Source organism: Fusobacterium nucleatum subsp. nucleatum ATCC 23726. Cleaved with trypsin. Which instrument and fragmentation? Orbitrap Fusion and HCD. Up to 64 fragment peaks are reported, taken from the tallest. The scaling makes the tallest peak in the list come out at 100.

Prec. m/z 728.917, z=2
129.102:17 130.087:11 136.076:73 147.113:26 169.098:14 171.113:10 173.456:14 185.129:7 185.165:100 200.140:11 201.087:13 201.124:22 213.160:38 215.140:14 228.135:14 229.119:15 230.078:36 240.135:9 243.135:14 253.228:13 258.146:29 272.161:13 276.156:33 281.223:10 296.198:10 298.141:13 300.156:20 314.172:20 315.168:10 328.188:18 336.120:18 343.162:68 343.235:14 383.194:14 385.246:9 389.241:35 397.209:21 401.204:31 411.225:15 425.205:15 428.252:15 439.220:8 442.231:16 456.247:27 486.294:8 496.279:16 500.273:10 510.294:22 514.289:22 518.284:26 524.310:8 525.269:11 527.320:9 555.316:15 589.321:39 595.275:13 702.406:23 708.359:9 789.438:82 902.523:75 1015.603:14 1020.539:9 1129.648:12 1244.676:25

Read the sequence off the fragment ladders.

The precursor has m/z 728.917 and charge 2+, which gives a neutral mass of 1455.819 Da.

y ladder, starting at 19.018 for water plus a proton, read from the C-terminus:
y1 147.113: +128.095 = K
y2 276.156: +129.043 = E
y3 389.241: +113.085 = L/I
y4 518.284: +129.043 = E
y5 589.321: +71.037 = A
y6 702.406: +113.085 = L/I
y7 789.438: +87.032 = S
y8 902.523: +113.085 = L/I
y9 1015.603: +113.080 = L/I
y10 1129.648: +114.045 = N
y11 1244.676: +115.028 = D
Intact peptide (MH+) less the final y ion: 212.15 = perhaps L/I + V (order unknown)

Beginning at a proton (1.007), read the b ions from the N-terminus:
b2 213.160: +212.153 = perhaps L/I + V (order unknown)
b3 328.188: +115.028 = D
b4 442.231: +114.043 = N
b5 555.316: +113.085 = L/I

Sequence with mass gaps: <gap 212.153>DNLLSLAELEK. I and L are not distinguished.

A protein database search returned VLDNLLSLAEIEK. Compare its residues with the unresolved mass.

Gap 212.153 -> VL (212.152)
Whole peptide: calculated 1455.818 Da, measured 1455.819.

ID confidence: 0.99
Peak labels:
y1-H2O	129.10
y1-NH3	130.09
y1	147.11
internal-LA	185.13
a2	185.17
internal-NL-CO	200.14
internal-AE	201.09
internal-LS	201.12
b2	213.16
internal-EI-CO	215.14
internal-NL	228.14
internal-LD	229.12
internal-DN	230.08
internal-EI	243.14
y2-H2O	258.15
internal-SLA	272.16
y2	276.16
internal-LAE	314.17
b3	328.19
internal-LDN	343.16
internal-LSLA	385.25
y3	389.24
internal-SLAE	401.20
b4-NH3	425.21
internal-NLLS	428.25
b4	442.23
internal-LDNL	456.25
y4-H2O	500.27
y4	518.28
a5	527.32
b5	555.32
y5	589.32
y6	702.41
y7	789.44
y8	902.52
y9	1015.60
y10	1129.65
y11	1244.68